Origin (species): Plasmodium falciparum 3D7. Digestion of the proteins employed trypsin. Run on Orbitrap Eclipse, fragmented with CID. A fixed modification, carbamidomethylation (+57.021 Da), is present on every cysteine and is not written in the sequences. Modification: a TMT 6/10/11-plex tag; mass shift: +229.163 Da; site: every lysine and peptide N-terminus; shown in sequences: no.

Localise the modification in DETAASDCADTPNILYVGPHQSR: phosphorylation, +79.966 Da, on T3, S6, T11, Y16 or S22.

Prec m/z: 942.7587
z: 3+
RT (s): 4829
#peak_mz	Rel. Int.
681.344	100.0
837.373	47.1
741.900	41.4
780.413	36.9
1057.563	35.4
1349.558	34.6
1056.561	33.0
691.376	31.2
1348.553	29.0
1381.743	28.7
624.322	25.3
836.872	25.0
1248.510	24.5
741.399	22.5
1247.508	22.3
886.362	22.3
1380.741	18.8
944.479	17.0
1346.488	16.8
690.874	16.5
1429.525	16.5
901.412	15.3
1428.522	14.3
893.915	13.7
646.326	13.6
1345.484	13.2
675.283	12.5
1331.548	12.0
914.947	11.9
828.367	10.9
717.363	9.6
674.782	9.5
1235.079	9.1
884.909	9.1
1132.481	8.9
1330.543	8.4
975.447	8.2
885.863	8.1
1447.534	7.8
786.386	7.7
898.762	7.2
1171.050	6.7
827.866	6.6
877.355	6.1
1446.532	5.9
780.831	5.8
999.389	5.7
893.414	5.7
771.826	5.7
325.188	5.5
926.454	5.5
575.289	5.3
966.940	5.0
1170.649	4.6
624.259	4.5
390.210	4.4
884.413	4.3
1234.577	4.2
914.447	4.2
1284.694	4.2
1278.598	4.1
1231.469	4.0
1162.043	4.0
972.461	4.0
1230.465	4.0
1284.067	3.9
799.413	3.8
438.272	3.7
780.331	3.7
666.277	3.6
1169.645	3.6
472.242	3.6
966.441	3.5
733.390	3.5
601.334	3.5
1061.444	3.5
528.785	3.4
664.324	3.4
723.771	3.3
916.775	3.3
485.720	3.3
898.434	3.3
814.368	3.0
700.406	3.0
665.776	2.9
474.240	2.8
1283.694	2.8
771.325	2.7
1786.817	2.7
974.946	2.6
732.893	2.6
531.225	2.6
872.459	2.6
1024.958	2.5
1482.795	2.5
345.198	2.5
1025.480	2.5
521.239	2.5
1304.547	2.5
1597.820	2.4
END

b(3) at 575.289, b(4) at 646.326 and b(5) at 717.363 will fit S6 but will not fit T3. The site that agrees with y(13)++ at 741.399, b(7) at 999.389 and b(10) at 1345.484 is S6 and not T11. A modification at S6 accounts for y(13)++ at 741.399, y(9) at 1056.561 and y(12) at 1380.741, whereas one at Y16 does not. The modification is on S6: DETAAS[+79.9663]DCADTPNILYVGPHQSR.

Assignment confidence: secure
Fragment ions: 325.188 -> int. PNI, 345.198 -> b(1), 390.210 -> y(3), 438.272 -> int. PNIL, 472.242 -> y(8)++, 474.240 -> b(2), 528.785 -> y(9)++, 575.289 -> b(3), 601.334 -> int. PNILY, 624.322 -> y(5), 646.326 -> b(4), 664.324 -> y(6)-NH3, 681.344 -> y(6), 690.874 -> y(12)++, 700.406 -> int. PNILYV, 717.363 -> b(5), 741.399 -> y(13)++, 780.413 -> y(7), 786.386 -> b(6)-H3PO4, 901.412 -> b(7)-H3PO4, 914.447 -> y(16)++, 926.454 -> y(8)-NH3, 999.389 -> b(7), 1056.561 -> y(9), 1057.563 -> y(9) isotope, 1061.444 -> b(8)-H3PO4, 1132.481 -> b(9)-H3PO4, 1169.645 -> y(10), 1170.649 -> y(10) isotope, 1230.465 -> b(9), 1231.469 -> b(9) isotope, 1247.508 -> b(10)-H3PO4, 1248.510 -> b(10)-H3PO4 isotope, 1283.694 -> y(11), 1284.694 -> y(11) isotope, 1345.484 -> b(10), 1346.488 -> b(10) isotope, 1348.553 -> b(11)-H3PO4, 1349.558 -> b(11)-H3PO4 isotope, 1380.741 -> y(12), 1381.743 -> y(12) isotope, 1428.522 -> b(11)-H2O, 1429.525 -> b(11)-H2O isotope, 1446.532 -> b(11), 1447.534 -> b(11) isotope